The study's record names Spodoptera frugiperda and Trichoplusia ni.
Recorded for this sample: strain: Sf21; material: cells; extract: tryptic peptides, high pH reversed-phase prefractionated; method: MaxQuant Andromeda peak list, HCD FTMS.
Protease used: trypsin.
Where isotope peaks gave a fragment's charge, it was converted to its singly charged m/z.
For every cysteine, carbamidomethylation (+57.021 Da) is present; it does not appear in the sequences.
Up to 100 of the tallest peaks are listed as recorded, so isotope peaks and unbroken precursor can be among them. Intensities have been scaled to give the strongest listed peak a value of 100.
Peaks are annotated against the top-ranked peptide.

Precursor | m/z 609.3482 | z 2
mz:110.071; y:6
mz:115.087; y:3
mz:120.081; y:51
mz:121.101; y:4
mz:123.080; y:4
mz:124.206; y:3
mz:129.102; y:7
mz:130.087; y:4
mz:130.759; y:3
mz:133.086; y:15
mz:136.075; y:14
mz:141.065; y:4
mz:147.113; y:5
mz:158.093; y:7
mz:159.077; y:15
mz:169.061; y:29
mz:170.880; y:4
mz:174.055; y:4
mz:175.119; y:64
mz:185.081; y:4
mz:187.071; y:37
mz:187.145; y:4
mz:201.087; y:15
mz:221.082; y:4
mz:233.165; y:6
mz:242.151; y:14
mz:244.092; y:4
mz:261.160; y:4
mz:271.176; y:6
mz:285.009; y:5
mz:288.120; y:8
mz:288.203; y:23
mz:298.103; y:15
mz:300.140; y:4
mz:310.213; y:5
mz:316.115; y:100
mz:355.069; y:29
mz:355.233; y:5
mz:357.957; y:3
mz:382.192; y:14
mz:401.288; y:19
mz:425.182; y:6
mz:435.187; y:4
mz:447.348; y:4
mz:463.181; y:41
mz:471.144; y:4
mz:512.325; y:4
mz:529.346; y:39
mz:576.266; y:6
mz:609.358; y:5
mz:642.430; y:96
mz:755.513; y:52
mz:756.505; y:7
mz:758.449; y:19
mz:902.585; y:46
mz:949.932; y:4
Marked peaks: y1+ at 175.119, y2+ at 288.203, y3+ at 401.288, y4+ at 529.346, y5+ at 642.430, y6+ at 755.513, y7+ at 902.585, b2+ at 187.071, b3+ at 316.115, b4+ at 463.181, b5+ at 576.266, y1-NH3+ at 158.093, y2-NH3+ at 271.176, y4-NH3+ at 512.325, b2-H2O+ at 169.061, b3-H2O+ at 298.103, a2+ at 159.077, a3+ at 288.120, a4+ at 435.187, int AE at 201.087, int FL-CO at 233.165, int LQ at 242.151, int FL at 261.160, int LLQ at 355.233, imm(F) at 120.081
Peptide: [+27.9949]-SAEFLLQLLR
How sure: probable, 90%
Modifications: formylation on the N-terminus
Chemical formula: C56H92N14O16
Calculated mass: 1216.6816 Da
Cleavages seen: 8 of 9
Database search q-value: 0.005
Order not shown by the fragments: S1-A2